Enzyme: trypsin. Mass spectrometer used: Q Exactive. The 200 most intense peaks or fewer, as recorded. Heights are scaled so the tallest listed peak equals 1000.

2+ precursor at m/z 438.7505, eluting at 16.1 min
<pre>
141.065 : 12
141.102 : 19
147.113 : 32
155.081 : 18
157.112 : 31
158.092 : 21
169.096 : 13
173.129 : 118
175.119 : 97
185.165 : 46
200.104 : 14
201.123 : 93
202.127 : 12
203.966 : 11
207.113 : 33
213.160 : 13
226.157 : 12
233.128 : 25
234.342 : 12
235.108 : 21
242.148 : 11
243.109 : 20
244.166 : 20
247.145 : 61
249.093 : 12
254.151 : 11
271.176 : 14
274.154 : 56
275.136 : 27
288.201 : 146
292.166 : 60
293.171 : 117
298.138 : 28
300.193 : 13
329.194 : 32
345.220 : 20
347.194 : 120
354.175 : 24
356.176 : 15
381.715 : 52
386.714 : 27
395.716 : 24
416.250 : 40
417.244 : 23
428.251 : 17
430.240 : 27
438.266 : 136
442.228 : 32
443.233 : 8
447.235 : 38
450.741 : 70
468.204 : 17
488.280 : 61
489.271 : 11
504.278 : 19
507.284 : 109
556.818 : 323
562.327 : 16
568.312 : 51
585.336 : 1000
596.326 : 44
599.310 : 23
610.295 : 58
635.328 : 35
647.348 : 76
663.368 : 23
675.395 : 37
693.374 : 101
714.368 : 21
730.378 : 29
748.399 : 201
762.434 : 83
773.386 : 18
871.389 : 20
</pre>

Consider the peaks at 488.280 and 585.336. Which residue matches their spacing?
The gap amounts to 97.056; the matching residue is proline (P) at residue mass 97.053.

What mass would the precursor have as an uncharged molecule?
The m/z less the proton mass (1.00728), all multiplied by 2, is 875.486 Da.

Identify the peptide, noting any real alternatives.
KYPAELR
Estimated confidence: 99%

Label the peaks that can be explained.
585.34 y5, 748.40 y6, 288.20 y2, 293.17 y5²⁺, 175.12 y1, 488.28 y4, 292.17 b2, 274.15 b2-H2O, 568.31 y5-NH3, 298.14 int PAE, 430.24 parent-NH3²⁺, 275.14 b2-NH3, 417.24 y3, 158.09 y1-NH3, 141.10 int PA-CO, 271.18 y2-NH3, 169.10 int PA

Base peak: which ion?
The peak at m/z 585.336 belongs to y5, i.e. the last 5 residues (PAELR), charge 1+.

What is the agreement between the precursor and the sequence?
From the calculated m/z, 438.7505, an error of -0.1 ppm follows.

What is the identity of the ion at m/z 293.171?
The m/z 293.171 peak is y5²⁺, meaning the last 5 residues (PAELR), charge 2+.